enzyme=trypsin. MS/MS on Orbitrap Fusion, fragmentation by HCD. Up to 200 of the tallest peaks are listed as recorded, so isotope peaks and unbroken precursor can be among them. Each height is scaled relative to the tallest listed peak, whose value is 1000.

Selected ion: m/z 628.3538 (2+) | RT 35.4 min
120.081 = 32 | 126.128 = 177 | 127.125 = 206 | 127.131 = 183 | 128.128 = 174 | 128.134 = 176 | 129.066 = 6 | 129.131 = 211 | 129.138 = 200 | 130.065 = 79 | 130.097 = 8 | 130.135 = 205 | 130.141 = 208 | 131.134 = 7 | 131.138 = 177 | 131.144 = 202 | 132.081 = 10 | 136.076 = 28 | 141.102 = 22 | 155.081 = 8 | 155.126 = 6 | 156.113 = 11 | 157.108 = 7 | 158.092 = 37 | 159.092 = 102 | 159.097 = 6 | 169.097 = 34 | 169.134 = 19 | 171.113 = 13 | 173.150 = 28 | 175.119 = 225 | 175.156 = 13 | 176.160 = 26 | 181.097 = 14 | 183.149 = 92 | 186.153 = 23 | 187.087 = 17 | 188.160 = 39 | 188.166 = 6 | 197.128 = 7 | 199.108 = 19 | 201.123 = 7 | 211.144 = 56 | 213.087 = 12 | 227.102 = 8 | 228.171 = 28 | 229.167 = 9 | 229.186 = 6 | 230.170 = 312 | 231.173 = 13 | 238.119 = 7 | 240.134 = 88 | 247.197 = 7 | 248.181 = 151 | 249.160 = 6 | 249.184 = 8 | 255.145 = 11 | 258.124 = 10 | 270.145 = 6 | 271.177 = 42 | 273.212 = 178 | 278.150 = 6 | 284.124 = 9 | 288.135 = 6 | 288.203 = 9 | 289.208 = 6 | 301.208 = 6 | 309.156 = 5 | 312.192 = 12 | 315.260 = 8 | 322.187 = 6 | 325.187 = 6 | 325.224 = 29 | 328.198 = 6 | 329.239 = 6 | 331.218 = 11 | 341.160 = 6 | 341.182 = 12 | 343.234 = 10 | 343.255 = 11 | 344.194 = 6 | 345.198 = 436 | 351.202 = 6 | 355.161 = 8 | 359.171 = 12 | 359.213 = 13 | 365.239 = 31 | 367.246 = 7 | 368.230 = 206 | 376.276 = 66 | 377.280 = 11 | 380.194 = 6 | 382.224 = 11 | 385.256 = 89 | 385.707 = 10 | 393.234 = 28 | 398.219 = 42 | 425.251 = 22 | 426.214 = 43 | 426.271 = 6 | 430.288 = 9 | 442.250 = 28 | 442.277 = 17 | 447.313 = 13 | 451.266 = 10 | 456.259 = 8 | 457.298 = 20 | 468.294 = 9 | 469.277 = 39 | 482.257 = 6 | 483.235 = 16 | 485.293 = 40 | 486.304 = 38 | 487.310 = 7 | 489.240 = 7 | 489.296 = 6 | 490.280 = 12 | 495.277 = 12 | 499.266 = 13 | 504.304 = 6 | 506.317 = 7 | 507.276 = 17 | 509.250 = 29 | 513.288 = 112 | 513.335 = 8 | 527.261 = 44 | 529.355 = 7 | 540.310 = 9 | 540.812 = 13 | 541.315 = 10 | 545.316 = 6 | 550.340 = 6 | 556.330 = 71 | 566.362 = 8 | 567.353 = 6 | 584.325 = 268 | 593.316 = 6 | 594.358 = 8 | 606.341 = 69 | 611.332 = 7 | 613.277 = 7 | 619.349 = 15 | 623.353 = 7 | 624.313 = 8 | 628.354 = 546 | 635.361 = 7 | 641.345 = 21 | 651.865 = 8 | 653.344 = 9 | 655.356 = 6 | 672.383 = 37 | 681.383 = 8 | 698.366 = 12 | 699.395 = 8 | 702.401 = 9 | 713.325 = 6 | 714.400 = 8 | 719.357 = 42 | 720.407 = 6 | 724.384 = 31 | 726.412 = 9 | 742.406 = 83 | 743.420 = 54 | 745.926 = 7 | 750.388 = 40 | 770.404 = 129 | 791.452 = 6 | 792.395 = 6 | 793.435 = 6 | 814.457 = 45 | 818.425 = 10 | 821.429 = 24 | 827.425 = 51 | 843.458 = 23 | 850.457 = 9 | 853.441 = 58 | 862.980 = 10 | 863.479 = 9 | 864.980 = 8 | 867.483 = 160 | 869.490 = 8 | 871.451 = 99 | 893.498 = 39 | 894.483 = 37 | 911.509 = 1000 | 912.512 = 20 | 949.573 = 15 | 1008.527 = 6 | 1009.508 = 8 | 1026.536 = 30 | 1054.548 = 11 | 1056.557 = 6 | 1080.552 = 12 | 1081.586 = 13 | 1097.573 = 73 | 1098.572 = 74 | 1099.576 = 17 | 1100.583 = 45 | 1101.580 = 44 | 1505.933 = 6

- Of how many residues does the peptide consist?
  Its length is 9 residues.

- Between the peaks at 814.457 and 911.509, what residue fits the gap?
  Taking the difference yields 97.052, in agreement with proline (P), residue mass 97.053.

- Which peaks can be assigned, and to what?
  175.119 (y1); 288.203 (y2); 385.256 (y3); 486.304 (y4); 672.383 (y5); 743.420 (y6); 814.457 (y7); 911.509 (y8); 456.259 (y8++); 345.198 (b1); 442.250 (b2); 513.288 (b3); 584.325 (b4); 770.404 (b5); 871.451 (b6); 1081.586 (b8); 157.108 (y1-H2O); 158.092 (y1-NH3); 271.177 (y2-NH3); 367.246 (y3-H2O); 368.230 (y3-NH3); 468.294 (y4-H2O); 469.277 (y4-NH3); 655.356 (y5-NH3); 893.498 (y8-H2O); 894.483 (y8-NH3); 495.277 (b3-H2O); 853.441 (b6-H2O); 485.293 (a3); 556.330 (a4); 742.406 (a5); 843.458 (a6); 619.349 (parent-H2O++); 628.354 (parent++); 141.102 (internal-PA-CO); 169.097 (internal-PA); 171.113 (internal-TP-CO); 181.097 (internal-TP-H2O); 183.149 (internal-PL-CO); 199.108 (internal-TP); 211.144 (internal-PL); 240.134 (internal-PAA); 258.124 (internal-AW); 288.135 (internal-WT); 312.192 (internal-TPL); 341.160 (internal-AWT-H2O); 359.171 (internal-AWT); 426.214 (internal-PAAW); 527.261 (internal-PAAWT); 624.313 (internal-PAAWTP); 159.092 (W immonium); 230.170 (tag ion); 126.128 (tag reporter); 127.125 (tag reporter); 127.131 (tag reporter); 128.128 (tag reporter); 128.134 (tag reporter); 129.131 (tag reporter); 129.138 (tag reporter); 130.135 (tag reporter); 130.141 (tag reporter); 131.134 (tag reporter); 131.138 (tag reporter); 131.144 (tag reporter); 159.097 (y1-NH3 isotope); 231.173 (tag ion isotope); 487.310 (y4 isotope); 912.512 (y8 isotope)

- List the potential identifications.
    (tmt)-DPAAWTPLR	99%

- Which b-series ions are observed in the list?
  b1, b2, b3, b4, b5, b6 and b8.